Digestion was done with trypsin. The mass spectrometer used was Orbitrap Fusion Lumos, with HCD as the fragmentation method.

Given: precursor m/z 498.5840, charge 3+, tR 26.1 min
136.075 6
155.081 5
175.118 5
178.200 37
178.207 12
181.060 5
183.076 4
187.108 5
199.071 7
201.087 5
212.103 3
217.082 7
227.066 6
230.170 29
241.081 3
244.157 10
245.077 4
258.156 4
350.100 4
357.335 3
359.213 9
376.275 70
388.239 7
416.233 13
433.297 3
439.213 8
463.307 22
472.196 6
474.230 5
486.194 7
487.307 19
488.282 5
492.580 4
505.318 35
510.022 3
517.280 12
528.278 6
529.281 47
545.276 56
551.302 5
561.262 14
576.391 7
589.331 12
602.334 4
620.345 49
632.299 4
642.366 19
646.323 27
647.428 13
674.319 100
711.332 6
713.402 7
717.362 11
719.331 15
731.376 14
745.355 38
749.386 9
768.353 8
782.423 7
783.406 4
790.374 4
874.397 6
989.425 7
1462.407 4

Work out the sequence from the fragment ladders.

The precursor m/z of 498.5840 at charge 3+ translates to a neutral mass of 1492.730 Da.

y ladder (C-terminus first), start = water + proton (19.018):
y1 376.275: +357.257 = K(+229.16)
y2 505.318: +129.043 = E
y3 620.345: +115.027 = D
y4 749.386: +129.041 = E
Intact peptide (MH+) less the final y ion: 744.35 = a gap that this step does not resolve

From the N-terminus, the b series, with one proton (1.007) as its origin:
b1 359.213: +358.206 = E with the terminal +229.16
b2 416.233: +57.020 = G
b3 545.276: +129.043 = E
b4 674.319: +129.043 = E
b5 745.355: +71.036 = A
b6 874.397: +129.042 = E
b7 989.425: +115.028 = D
How far from the last b ion to MH+ minus water? 486.30 = a gap that fits E + K(+229.16) (order open)

Peptide match [+229.1629]-EGEEAEDEK[+229.1629]; calc. mass 1492.730 Da.

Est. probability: 0.99
Peak assignments: 376.28 y1, 505.32 y2, 620.35 y3, 749.39 y4, 359.21 b1, 416.23 b2, 545.28 b3, 674.32 b4, 745.36 b5, 874.40 b6, 989.43 b7, 487.31 y2-18, 244.16 y2-18(2+), 602.33 y3-18, 731.38 y4-18, 388.24 a2, 517.28 a3, 646.32 a4, 717.36 a5, 492.58 prec-18(3+), 183.08 internal EA-18, 201.09 internal EA, 217.08 internal ED-28, 227.07 internal ED-18, 245.08 internal ED, 230.17 whole tag